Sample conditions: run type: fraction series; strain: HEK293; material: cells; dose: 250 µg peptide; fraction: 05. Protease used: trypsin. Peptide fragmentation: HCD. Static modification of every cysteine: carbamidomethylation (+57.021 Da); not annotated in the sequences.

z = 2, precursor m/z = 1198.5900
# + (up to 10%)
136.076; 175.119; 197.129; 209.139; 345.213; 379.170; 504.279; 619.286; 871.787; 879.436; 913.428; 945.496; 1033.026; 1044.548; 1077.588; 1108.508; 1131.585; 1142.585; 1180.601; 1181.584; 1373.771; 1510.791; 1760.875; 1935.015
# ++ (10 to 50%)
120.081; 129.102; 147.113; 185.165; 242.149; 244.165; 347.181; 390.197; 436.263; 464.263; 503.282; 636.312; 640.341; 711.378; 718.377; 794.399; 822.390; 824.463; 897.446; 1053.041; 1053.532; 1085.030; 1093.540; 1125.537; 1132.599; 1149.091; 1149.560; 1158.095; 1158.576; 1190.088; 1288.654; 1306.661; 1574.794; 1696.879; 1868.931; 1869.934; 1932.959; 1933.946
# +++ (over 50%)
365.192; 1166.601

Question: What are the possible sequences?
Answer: LNHVGDWGTQFGM[Oxidation]LIAHLQDK, probability 99%

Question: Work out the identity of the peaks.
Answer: 147.113 is y1, 390.197 is y3, 503.282 is y4, 640.341 is y5, 711.378 is y6, 824.463 is y7, 1574.794 is y14, 1760.875 is y15, 1085.030 is y19++, 365.192 is b3, 464.263 is b4, 636.312 is b6, 822.390 is b7, 1108.508 is b10, 1125.537 is b20++, 129.102 is y1-H2O, 1510.791 is y14-CH4SO, 1696.879 is y15-CH4SO, 1868.931 is y17-CH4SO, 347.181 is b3-H2O, 619.286 is b6-NH3, 436.263 is a4, 794.399 is a7, 1166.601 is prec-CH4SO++, 1190.088 is prec-NH3++, 242.149 is internal LQ, 120.081 is immonium F, 1869.934 is y17-CH4SO M+1

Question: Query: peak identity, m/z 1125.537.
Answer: The m/z 1125.537 peak is b20++, meaning the first 20 residues (LNHVGDWGTQFGMLIAHLQD), charge 2+.

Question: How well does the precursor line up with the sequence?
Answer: Error in ppm: -3.7 (calculated m/z 1198.5944).